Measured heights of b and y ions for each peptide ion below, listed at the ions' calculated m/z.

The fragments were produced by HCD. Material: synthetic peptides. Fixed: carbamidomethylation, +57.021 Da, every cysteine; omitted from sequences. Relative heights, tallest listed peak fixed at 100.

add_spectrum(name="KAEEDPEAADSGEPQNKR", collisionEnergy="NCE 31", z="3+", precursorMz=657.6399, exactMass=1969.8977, data={
    175.119: (9, "y1"),
    200.139: (5, "b2"),
    303.214: (3, "y2"),
    321.688: (58, "y5 2+"),
    329.182: (6, "b3"),
    335.656: (3, "b6 2+"),
    400.177: (7, "b7 2+"),
    414.720: (5, "y7 2+"),
    417.257: (7, "y3"),
    435.696: (12, "b8 2+"),
    458.236: (36, "y8 2+"),
    471.214: (5, "b9 2+"),
    515.749: (10, "y9 2+"),
    528.728: (3, "b10 2+"),
    545.315: (5, "y4"),
    551.268: (9, "y10 2+"),
    572.244: (4, "b11 2+"),
    573.251: (36, "b5"),
    586.786: (11, "y11 2+"),
    600.754: (2, "b12 2+"),
    642.368: (100, "y5"),
    651.308: (3, "y12 2+"),
    665.276: (2, "b13 2+"),
    670.304: (4, "b6"),
    699.834: (67, "y13 2+"),
    757.348: (12, "y14 2+"),
    771.411: (7, "y6"),
    799.347: (37, "b7"),
    821.869: (9, "y15 2+"),
    828.432: (25, "y7"),
    870.384: (26, "b8"),
    886.390: (17, "y16 2+"),
    915.464: (28, "y8"),
    921.909: (25, "y17 2+"),
    941.421: (12, "b9"),
    1030.491: (27, "y9"),
    1056.448: (18, "b10"),
    1101.528: (14, "y10"),
    1143.480: (2, "b11"),
    1172.565: (7, "y11"),
    1200.501: (8, "b12"),
    1301.608: (2, "y12"),
    1329.544: (9, "b13"),
    1398.661: (2, "y13")
})

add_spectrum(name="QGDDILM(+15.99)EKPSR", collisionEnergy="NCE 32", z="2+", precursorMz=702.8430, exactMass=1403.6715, data={
    175.119: (34, "y1"),
    186.087: (7, "b2"),
    301.114: (11, "b3"),
    359.204: (100, "y3"),
    416.141: (13, "b4"),
    438.734: (21, "y7 2+"),
    487.299: (40, "y4"),
    529.225: (9, "b5"),
    610.303: (8, "y10 2+"),
    616.341: (34, "y5"),
    638.814: (11, "y11 2+"),
    763.377: (37, "y6"),
    876.461: (49, "y7"),
    989.545: (12, "y8"),
    1104.572: (12, "y9"),
    1219.599: (7, "y10"),
    1276.620: (6, "y11")
})

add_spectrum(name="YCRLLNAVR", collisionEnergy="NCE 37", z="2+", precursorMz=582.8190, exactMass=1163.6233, data={
    175.119: (100, "y1"),
    274.187: (7, "y2"),
    324.101: (18, "b2"),
    345.224: (9, "y3"),
    353.689: (2, "b5 2+"),
    410.710: (11, "b6 2+"),
    421.272: (13, "y7 2+"),
    446.229: (6, "b7 2+"),
    459.267: (26, "y4"),
    480.202: (17, "b3"),
    495.763: (1, "b8 2+"),
    501.287: (9, "y8 2+"),
    572.352: (40, "y5"),
    593.286: (6, "b4"),
    685.436: (52, "y6"),
    706.370: (11, "b5"),
    820.413: (19, "b6"),
    841.537: (1, "y7"),
    891.451: (36, "b7"),
    990.519: (16, "b8")
})

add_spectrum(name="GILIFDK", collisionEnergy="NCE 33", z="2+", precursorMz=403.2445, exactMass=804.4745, data={
    147.113: (26, "y1"),
    171.113: (32, "b2"),
    262.140: (50, "y2"),
    284.197: (9, "b3"),
    318.192: (2, "y5 2+"),
    409.208: (100, "y3"),
    522.292: (49, "y4"),
    635.376: (77, "y5")
})